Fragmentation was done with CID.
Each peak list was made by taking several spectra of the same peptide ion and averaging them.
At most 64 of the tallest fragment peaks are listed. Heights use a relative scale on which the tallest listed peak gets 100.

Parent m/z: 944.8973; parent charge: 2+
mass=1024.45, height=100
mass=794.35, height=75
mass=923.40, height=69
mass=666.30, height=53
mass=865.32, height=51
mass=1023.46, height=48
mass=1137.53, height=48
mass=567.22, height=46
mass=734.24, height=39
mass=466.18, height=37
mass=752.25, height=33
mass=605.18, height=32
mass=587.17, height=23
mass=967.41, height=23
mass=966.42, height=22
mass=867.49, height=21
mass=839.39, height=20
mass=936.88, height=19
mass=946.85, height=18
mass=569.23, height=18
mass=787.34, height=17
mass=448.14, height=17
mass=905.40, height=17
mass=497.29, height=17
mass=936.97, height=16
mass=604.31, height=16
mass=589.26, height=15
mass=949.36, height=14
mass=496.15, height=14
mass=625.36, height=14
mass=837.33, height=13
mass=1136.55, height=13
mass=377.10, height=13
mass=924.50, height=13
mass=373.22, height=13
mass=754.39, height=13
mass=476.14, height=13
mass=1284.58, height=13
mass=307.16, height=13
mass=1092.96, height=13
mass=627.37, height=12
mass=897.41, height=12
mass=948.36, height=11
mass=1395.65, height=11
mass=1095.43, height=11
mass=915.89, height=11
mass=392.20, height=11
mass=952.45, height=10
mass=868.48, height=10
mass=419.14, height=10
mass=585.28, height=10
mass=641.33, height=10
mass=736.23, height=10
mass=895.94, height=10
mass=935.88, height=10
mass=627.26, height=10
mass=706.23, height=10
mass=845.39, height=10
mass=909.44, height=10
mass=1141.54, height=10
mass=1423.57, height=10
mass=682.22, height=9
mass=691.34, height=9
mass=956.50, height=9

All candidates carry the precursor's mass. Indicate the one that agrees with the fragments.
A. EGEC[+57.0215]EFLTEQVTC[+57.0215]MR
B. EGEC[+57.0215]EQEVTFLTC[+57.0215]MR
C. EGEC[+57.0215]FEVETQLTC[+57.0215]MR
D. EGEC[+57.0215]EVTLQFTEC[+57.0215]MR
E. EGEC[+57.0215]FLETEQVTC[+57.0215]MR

(A)
Matched b and y fragment ions: 15 for A, 7 for B, 8 for C, 6 for D and 12 for E.

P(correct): 99%
Ion assignments:
y3	466.18
y4	567.22
y5	666.30
y6	794.35
y7	923.40
y8	1024.45
y9	1137.53
y10	1284.58
y12^2	787.34
b4	476.14
b5	605.18
b6	752.25
b7	865.32
b9	1095.43
b12	1423.57
y7-H2O	905.40
y11-H2O	1395.65
b5-H2O	587.17
b6-H2O	734.24
b8-H2O	948.36
a4	448.14
a7	837.33
prec-H2O^2	935.88